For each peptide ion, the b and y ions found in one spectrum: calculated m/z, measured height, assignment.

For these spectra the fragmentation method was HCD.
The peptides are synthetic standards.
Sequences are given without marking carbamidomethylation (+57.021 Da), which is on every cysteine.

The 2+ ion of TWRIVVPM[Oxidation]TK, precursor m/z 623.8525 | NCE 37
147.113	95	y1+
248.160	34	y2+
288.134	8	b2+
328.698	4	b5++
378.232	4	b6++
395.196	4	y3+
426.758	8	b7++
444.235	14	b3+
492.249	28	y4+
557.319	8	b4+
591.317	3	y5+
656.388	36	b5+
755.456	100	b6+
803.470	3	y7+
852.509	2	b7+
999.544	7	b8+
1100.592	3	b9+

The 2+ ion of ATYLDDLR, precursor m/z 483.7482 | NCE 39
173.092	18	b2+
175.119	41	y1+
288.203	100	y2+
403.230	50	y3+
518.257	69	y4+
631.341	90	y5+
794.404	51	y6+
895.452	4	y7+

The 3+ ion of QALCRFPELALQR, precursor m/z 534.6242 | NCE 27
175.119	9	y1+
200.103	10	b2+
208.634	1	y3++
244.153	3	y4++
300.695	5	y5++
303.178	11	y2+
313.187	8	b3+
388.697	1	b6++
413.743	15	y7++
416.262	33	y3+
487.299	68	y4+
501.745	4	b8++
558.287	2	b9++
565.327	30	y9++
593.805	2	b10++
600.383	49	y5+
645.343	73	y10++
650.348	2	b11++
701.885	100	y11++
714.377	2	b12++
729.425	17	y6+
737.403	33	y12++
776.387	3	b6+
826.478	26	y7+
973.547	2	y8+
1002.483	1	b8+

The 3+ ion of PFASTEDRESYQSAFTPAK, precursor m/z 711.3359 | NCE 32
147.113	24	y1+
245.128	64	b2+
315.203	100	y3+
316.166	23	b3+
403.198	4	b4+
416.250	21	y4+
560.749	2	b10++
563.319	7	y5+
633.288	2	b6+
634.356	6	y6+
692.846	9	y12++
706.310	7	b12++
721.388	11	y7+
749.826	6	b13++
785.344	3	b14++
814.881	2	y14++
849.446	4	y8+
865.405	14	y15++
908.921	42	y16++
909.402	49	b16++
944.440	99	y17++
1012.510	2	y9+
1017.974	48	y18++

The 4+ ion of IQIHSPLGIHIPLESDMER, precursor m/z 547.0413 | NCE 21
175.119	3	y1+
218.105	3	y3++
242.150	17	b2+
275.618	4	y4++
290.166	8	b5++
304.162	15	y2+
319.134	41	y5++
366.214	7	b10+++
383.655	6	y6++
395.235	5	b7++
403.908	28	b11+++
435.202	35	y3+
436.259	14	b12+++
473.954	23	b13+++
488.724	100	y8++
492.293	6	b4+
516.968	53	b14+++
536.280	16	y14+++
545.266	7	y9++
545.979	8	b15+++
548.817	70	b10++
550.229	36	y4+
579.325	11	b5+
584.321	6	b16+++
605.359	62	b11++
610.977	4	y16+++
637.261	91	y5+
648.672	45	y17+++
653.885	14	b12++
691.358	28	y18+++
698.848	13	y12++
710.427	86	b13++
755.390	4	y13++
766.304	23	y6+
774.948	66	b14++
803.917	11	y14++
818.464	8	b15++
847.433	5	y15++
875.978	14	b16++
879.388	3	y7+
959.567	3	b9+
976.440	25	y8+
1209.710	3	b11+

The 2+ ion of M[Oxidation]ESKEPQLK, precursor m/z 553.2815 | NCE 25
147.113	82	y1+
260.197	38	y2+
277.085	57	b2+
415.243	25	y7++
423.687	33	b7++
485.308	79	y4+
621.255	65	b5+
742.446	26	y6+
829.478	100	y7+
846.366	65	b7+
959.450	33	b8+

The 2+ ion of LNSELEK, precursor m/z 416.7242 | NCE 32
147.113	46	y1+
228.134	23	b2+
276.155	43	y2+
315.166	2	b3+
389.239	50	y3+
444.209	13	b4+
518.282	14	y4+
605.314	82	y5+
719.357	100	y6+

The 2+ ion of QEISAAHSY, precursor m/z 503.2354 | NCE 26
182.081	3	y1+
258.108	19	b2+
269.113	10	y2+
318.143	3	y6++
369.182	3	b7++
371.193	6	b3+
374.685	16	y7++
406.172	15	y3+
412.698	7	b8++
458.225	1	b4+
477.209	22	y4+
548.246	32	y5+
600.299	1	b6+
635.278	100	y6+
737.358	2	b7+
748.362	43	y7+
824.390	1	b8+
877.405	5	y8+

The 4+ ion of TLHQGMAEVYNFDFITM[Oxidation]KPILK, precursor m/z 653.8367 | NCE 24
147.113	6	y1+
187.144	4	y3++
260.197	3	y2+
370.181	3	b7++
423.760	5	y7++
434.703	17	b8++
470.334	6	y4+
484.237	13	b9++
537.278	3	b5+
549.293	8	y13+++
553.836	7	y9++
565.769	3	b10++
582.316	4	y14+++
611.349	11	y10++
668.318	9	b6+
684.883	26	y11++
739.356	11	b7+
741.905	65	y12++
823.437	100	y13++
846.512	5	y7+
868.398	50	b8+
872.971	36	y14++
937.492	8	y15++
959.596	3	y8+
967.467	21	b9+
973.011	7	y16++
1106.664	4	y9+

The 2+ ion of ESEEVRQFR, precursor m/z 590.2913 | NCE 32
175.119	48	y1+
217.082	16	b2+
303.677	4	y4++
322.187	16	y2+
346.124	10	b3+
353.211	84	y5++
417.733	44	y6++
429.701	1	b7++
450.246	30	y3+
475.167	7	b4+
482.254	9	y7++
525.770	100	y8++
574.235	2	b5+
606.347	2	y4+
705.415	2	y5+
730.337	8	b6+
858.395	6	b7+
1005.464	14	b8+